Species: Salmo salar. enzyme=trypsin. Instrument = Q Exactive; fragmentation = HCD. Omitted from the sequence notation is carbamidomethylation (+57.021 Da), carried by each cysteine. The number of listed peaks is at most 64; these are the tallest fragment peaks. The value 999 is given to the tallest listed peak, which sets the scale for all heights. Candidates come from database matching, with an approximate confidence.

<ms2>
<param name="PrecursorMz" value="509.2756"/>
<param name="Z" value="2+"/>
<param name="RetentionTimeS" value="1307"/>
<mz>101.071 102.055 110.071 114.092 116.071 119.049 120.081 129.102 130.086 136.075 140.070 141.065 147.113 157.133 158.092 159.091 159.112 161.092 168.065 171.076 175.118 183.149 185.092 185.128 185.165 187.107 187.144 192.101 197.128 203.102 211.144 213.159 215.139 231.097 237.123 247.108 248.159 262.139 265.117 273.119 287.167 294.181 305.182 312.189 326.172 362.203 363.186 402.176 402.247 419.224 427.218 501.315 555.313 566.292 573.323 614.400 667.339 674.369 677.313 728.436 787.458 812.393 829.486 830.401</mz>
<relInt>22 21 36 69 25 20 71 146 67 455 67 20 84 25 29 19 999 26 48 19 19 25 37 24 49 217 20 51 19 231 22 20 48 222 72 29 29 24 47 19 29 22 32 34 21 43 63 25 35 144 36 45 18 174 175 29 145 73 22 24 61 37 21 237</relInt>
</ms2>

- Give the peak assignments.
  m/z 147.113: y1 +K
m/z 262.139: y2 +D
m/z 363.186: y3 +T
m/z 573.323: y5 +PL
m/z 287.167: y5^2
m/z 674.369: y6 +T
m/z 787.458: y7 +I
m/z 231.097: b2 +TE
m/z 129.102: y1-H2O
m/z 130.086: y1-NH3
m/z 555.313: y5-H2O
m/z 326.172: b3-H2O
m/z 427.218: b4-H2O
m/z 203.102: a2
m/z 294.181: int ITP-H2O
m/z 312.189: int ITP
m/z 102.055: Imm-E

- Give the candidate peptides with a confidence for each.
  TEITPLTDK [0.99]
Likely interfering peptide: STTNLVLNR, 2+, precursor 509.29. Ions: y1 175.118, y3 402.247, y4 501.315, y5 614.400, y6 728.436, y7 829.486